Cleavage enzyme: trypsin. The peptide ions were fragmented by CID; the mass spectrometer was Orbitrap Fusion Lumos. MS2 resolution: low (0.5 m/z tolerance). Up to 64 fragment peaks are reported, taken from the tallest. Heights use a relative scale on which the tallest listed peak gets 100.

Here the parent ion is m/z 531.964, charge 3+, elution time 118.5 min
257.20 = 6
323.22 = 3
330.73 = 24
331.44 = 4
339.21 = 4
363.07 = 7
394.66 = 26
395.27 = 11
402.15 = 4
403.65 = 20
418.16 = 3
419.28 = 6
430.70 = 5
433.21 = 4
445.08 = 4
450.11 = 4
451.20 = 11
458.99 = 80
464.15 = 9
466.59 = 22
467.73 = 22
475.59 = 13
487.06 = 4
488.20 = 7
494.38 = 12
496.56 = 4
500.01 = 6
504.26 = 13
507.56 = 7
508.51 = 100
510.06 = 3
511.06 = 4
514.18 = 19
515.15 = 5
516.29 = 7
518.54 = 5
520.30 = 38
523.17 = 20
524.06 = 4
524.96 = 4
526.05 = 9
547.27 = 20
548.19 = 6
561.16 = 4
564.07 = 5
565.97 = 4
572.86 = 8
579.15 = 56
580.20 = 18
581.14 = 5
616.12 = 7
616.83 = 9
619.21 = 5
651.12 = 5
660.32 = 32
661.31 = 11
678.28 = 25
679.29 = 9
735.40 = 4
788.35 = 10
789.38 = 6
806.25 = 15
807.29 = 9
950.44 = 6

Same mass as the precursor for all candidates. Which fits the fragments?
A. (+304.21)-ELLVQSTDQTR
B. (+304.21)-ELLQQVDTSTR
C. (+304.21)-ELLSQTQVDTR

Answer: B
Series b and y, matched ions: 6 for A, 13 for B and 5 for C.

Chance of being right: 99%
Marked peaks: b6^2 508.51 | b5^2 458.99 | y5 579.15 | b3 660.32 | y7-H2O^2 or b4^2 394.66 | y6 678.28 | y6-H2O^2 or b3^2 330.73 | y8^2 467.73 | b2 547.27 | y7^2 403.65 | y5+i 580.20 | y7 806.25 | b3+i 661.31 | b4 788.35 | y7+i 807.29 | parent-H2O^3 526.05 | y4 464.15 | y6+i 679.29 | b8^2 616.83 | y3 363.07 | b4+i 789.38 | b2+i 548.19 | y5-H2O 561.16